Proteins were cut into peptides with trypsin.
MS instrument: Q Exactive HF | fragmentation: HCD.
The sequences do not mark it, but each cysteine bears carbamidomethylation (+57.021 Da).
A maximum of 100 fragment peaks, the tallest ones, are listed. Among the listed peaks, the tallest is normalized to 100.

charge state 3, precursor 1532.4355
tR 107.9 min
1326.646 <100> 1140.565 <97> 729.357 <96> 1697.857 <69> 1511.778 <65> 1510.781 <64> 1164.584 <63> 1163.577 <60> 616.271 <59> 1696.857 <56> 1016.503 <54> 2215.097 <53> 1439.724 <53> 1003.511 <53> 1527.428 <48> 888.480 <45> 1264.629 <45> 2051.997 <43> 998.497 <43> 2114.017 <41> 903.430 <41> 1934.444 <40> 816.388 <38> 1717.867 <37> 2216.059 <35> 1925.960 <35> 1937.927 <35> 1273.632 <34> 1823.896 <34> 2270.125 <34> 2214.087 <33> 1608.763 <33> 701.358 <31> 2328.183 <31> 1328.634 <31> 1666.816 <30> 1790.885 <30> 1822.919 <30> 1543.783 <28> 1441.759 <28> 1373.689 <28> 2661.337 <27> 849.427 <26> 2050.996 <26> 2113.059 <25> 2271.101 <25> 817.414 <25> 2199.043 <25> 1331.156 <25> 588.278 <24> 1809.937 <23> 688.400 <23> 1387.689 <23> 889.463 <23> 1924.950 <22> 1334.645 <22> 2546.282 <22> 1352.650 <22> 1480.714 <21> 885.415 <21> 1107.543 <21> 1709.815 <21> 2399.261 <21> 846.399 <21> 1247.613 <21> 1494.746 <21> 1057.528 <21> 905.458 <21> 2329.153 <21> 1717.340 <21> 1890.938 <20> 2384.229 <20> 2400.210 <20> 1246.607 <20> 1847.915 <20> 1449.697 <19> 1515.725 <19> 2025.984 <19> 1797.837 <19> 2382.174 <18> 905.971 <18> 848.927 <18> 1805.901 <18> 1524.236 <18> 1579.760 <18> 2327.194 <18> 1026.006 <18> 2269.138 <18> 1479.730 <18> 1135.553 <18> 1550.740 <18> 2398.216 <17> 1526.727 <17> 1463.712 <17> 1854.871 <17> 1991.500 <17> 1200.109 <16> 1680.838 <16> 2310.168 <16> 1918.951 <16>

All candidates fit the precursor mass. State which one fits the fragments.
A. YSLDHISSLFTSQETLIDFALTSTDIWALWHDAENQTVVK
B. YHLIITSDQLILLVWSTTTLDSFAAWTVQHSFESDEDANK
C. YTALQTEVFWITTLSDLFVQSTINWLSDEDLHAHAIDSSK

Candidate A. For the b and y ions, the match counts are 33 for A, 0 for B and 3 for C.

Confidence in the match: confident, 99%
Identified fragments: {"588.278": "a5+", "616.271": "b5+", "688.400": "y6+", "701.358": "a6+", "729.357": "b6+", "816.388": "b7+", "846.399": "b15-H2O++", "848.927": "y14++", "849.427": "y14++ isotope", "885.415": "b8-H2O+", "888.480": "y8+", "903.430": "b8+", "905.458": "y15++", "998.497": "b9-H2O+", "1003.511": "y9+", "1016.503": "b9+", "1026.006": "b18++", "1107.543": "y19++", "1140.565": "y10+", "1163.577": "b10+", "1164.584": "b10+ isotope", "1246.607": "b11-H2O+", "1247.613": "b11-H2O+ isotope", "1264.629": "b11+", "1326.646": "y11+", "1439.724": "y12+", "1479.730": "b13+", "1510.781": "y13+", "1511.778": "y13+ isotope", "1526.727": "precursor-NH3+++", "1608.763": "b14+", "1696.857": "y14+", "1697.857": "y14+ isotope", "1709.815": "b15+", "1809.937": "y15+", "1822.919": "b16+", "1918.951": "b17-NH3+", "1924.950": "y16+", "1925.960": "y16+ isotope", "2025.984": "y17+", "2050.996": "b18+", "2051.997": "b18+ isotope", "2113.059": "y18+", "2214.087": "y19+", "2215.097": "y19+ isotope", "2216.059": "b39-H2O++", "2269.138": "b20+", "2270.125": "b20+ isotope", "2310.168": "y20-NH3+", "2327.194": "y20+", "2328.183": "y20+ isotope", "2382.174": "b21+", "2398.216": "y21+"}